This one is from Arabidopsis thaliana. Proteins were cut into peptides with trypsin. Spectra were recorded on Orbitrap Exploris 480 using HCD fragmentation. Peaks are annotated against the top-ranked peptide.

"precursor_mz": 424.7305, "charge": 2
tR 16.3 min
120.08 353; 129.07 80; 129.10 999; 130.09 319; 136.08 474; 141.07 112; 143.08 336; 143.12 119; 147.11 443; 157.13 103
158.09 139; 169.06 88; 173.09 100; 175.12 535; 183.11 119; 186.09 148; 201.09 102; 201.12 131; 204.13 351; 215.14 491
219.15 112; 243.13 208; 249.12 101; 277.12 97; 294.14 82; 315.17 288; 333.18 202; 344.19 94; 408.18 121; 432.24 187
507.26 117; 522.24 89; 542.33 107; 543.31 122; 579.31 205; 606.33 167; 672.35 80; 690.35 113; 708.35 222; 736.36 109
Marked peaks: 147.11: y1 | 294.14: y2 | 408.18: y3 | 507.26: y4 | 606.33: y5 | 243.13: b2 | 129.10: y1-H2O | 130.09: y1-NH3 | 277.12: y2-NH3 | 344.19: y3-CH4SO | 542.33: y5-CH4SO | 215.14: a2
Best hit: LEVVNM[Oxidation]K
Match confidence: almost certain
PTMs: oxidation on M6 | Elemental formula: C36H65N9O12S | Precursor error: -1.1 ppm | Intensity explained: 39% | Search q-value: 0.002 | Precursor neutral mass: 847.446 Da | Order not shown by the fragments: L1-E2
Apparently also in the isolation window: AAEFVEGK, 2+, precursor 425.72. Ions: 143.08: b2 | 204.13: y2 | 333.18: y3 | 432.24: y4 | 579.31: y5 | 708.35: y6